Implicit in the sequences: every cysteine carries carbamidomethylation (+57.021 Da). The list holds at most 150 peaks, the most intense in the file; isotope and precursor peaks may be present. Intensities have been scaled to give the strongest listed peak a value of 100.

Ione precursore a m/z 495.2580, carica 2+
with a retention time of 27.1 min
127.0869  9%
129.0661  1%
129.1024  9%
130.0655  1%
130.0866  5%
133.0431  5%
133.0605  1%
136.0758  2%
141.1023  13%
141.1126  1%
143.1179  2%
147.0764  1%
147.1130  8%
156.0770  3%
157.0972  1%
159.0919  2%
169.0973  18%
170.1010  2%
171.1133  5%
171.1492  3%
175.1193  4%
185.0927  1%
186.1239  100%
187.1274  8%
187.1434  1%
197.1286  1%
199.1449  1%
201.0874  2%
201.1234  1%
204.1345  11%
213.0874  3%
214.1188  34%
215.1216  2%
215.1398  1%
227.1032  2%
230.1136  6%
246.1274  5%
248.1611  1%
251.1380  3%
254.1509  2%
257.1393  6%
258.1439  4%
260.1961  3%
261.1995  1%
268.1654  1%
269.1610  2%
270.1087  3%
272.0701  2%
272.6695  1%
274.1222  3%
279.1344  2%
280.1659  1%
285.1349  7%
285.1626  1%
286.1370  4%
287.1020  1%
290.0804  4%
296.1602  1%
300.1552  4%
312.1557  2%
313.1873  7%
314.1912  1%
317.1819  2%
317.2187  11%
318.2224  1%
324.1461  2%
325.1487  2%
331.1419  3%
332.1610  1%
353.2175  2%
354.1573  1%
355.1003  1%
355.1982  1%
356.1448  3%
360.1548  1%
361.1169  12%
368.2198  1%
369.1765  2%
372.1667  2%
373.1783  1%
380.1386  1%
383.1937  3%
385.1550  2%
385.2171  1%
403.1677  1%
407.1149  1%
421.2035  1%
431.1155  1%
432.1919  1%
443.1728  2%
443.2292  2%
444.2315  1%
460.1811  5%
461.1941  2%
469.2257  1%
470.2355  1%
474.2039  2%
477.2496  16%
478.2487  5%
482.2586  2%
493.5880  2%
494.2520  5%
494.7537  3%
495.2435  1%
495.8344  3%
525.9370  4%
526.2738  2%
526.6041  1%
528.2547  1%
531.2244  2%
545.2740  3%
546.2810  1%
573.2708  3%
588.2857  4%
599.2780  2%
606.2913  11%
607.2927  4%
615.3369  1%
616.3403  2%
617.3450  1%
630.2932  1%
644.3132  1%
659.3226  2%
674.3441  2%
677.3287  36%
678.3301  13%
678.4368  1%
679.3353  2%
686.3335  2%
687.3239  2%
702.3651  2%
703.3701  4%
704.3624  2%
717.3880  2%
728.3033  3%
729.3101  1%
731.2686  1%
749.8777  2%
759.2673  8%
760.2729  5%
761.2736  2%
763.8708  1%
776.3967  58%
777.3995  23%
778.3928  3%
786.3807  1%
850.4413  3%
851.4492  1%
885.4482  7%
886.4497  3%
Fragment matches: y1 +K 147.1130 | y2 +G 204.1345 | y3 +L 317.2187 | y4 +C 477.2496 | y5 +E 606.2913 | y6 +A 677.3287 | y7 +V 776.3967 | b2 +NV 214.1188 | b3 +V 313.1873 | b7 786.3807 | y1-18 129.1024 | y1-17 130.0866 | y5-18 588.2857 | y6-18 659.3226 | b3-17 296.1602 | a2 186.1239 | int VA-28 143.1179 | int VA 171.1133 | int VV-28 171.1492 | int VV 199.1449 | int AE 201.0874 | int CL-28 246.1274 | int EC-18 272.0701 | int CL 274.1222 | int EC 290.0804 | int VAE 300.1552 | int CLG 331.1419 | int AEC 361.1169 | int ECL-18 385.1550 | int ECL 403.1677 | int AECL 474.2039 | imm. C(cam) 133.0431 | a2 isotope 187.1274 | b2 isotope 215.1216 | b3 isotope 314.1912 | y3 isotope 318.2224 | y4 isotope 478.2487 | y5 isotope 607.2927 | y6 isotope 678.3301 | y6 2nd isotope 679.3353 | y7 isotope 777.3995
Top hit: NVVAECLGK (confidence 0.99)
Formula: C41H72N12O14S
Mass error: +0.3 ppm
Matched intensity: 63%
Backbone bonds with an ion: 7 of 8
Protein match: Cullin-associated NEDD8-dissociated protein 1 (CAND1, Q86VP6)
Organism: Homo sapiens
Observed mass: 988.501 Da
Residues the ladder does not order: N1-V2

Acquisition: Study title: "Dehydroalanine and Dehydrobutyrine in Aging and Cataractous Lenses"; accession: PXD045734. Sampled organism(s): Homo sapiens. The study quantifies dehydroalanine and dehydrobutyrine modifications on human lens proteins as a function of donor age and age-related nuclear cataract. Lenses from donors of different age groups, with or without cataract, were dissected into regions and fractionated by solubility before label-free proteomics. Recorded for this sample: material: lens fiber cells; extract: urea-insoluble fraction. Cleaved with trypsin. The peptide ions were fragmented by HCD; the mass spectrometer was Q Exactive.